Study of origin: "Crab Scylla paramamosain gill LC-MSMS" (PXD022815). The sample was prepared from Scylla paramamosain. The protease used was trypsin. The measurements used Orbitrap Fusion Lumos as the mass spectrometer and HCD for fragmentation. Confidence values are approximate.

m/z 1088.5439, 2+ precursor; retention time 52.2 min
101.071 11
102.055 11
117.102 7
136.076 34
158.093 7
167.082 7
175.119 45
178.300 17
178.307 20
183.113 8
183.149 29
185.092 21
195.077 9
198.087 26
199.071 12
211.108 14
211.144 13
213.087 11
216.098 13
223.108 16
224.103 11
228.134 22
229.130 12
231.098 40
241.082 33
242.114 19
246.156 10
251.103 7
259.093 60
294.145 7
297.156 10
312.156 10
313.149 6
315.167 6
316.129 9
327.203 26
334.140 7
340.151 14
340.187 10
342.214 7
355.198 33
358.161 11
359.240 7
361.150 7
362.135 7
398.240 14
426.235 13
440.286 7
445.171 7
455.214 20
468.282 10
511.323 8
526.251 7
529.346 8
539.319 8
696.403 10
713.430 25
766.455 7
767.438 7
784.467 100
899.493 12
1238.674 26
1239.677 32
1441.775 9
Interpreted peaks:
175.119	y1 +R
246.156	y2 +A
359.240	y3 +I
529.346	y5 +GL
713.430	y7 +PS
784.467	y8 +A
899.493	y9 +D
1238.674	y12 +PIE
259.093	b2 +EE
358.161	b3 +V
158.093	y1-NH3
229.130	y2-NH3
342.214	y3-NH3
696.403	y7-NH3
766.455	y8-H2O
767.438	y8-NH3
241.082	b2-H2O
340.151	b3-H2O
102.055	a1
231.098	a2
167.082	int. PS-H2O
183.149	int. PI-CO
185.092	int. PS
198.087	int. QS-H2O
211.144	int. PI
216.098	int. QS
223.108	int. SY-CO
224.103	int. PSG-H2O
228.134	int. VQ
242.114	int. PSG
251.103	int. SY
297.156	int. VQS-H2O
313.149	int. APSG
315.167	int. VQS
340.187	int. PIE
355.198	int. PSGL
455.214	int. PIED
468.282	int. PSGLI
526.251	int. PIEDA
539.319	int. PSGLIA
101.071	immonium Q
136.076	immonium Y
1239.677	y12 iso1
Match: EEVQSYTTPIEDAPSGLIAR
Confidence: firm, 99%
PTMs: none
Theoretical neutral mass: 2175.0695 Da
Error: +1.7 ppm
Share of listed intensity explained: 78%
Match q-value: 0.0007
From protein: Rho GDP-dissociation inhibitor 3 (O3P69_002348, A0AAW0V6U8)